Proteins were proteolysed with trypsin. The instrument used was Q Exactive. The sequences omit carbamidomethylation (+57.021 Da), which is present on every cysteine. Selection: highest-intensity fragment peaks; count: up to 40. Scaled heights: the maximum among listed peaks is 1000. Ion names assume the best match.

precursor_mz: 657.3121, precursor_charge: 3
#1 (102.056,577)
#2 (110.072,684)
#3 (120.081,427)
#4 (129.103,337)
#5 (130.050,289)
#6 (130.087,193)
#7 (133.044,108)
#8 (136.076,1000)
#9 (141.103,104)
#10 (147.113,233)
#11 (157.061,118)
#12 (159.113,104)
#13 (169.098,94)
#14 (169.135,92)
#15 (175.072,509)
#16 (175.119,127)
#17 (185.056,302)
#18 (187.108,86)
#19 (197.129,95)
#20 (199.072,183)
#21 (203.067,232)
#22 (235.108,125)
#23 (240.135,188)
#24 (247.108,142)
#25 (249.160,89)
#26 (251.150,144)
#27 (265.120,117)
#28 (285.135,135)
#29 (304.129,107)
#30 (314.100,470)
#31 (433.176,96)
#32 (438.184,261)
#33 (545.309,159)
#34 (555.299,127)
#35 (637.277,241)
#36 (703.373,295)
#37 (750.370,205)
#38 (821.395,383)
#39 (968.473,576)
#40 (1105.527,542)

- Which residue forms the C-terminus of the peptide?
  Lysine (K)

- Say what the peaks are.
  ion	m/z
imm(E)	102.056
imm(H)	110.072
imm(F)	120.081
y1-H2O	129.103
y1-NH3	130.087
imm(C(cam))	133.044
imm(Y)	136.076
y1	147.113
internal-SV-CO	159.113
internal-SV-H2O	169.098
a2	175.072
b2-H2O	185.056
internal-SV	187.108
b2	203.067
internal-YA	235.108
internal-LH	251.150
internal-HF	285.135
b3-H2O	314.100
y3	438.184
y5	637.277
y6	750.370
y7	821.395
y8	968.473
y9	1105.527

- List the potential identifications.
  DSEYASVLHFALAQCMK (prob. 99%)

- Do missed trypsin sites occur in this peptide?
  None.

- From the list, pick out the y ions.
  y1, y3, y5, y6, y7, y8 and y9.

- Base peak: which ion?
  Assignment for m/z 136.076: imm(Y), i.e. the immonium ion of tyrosine.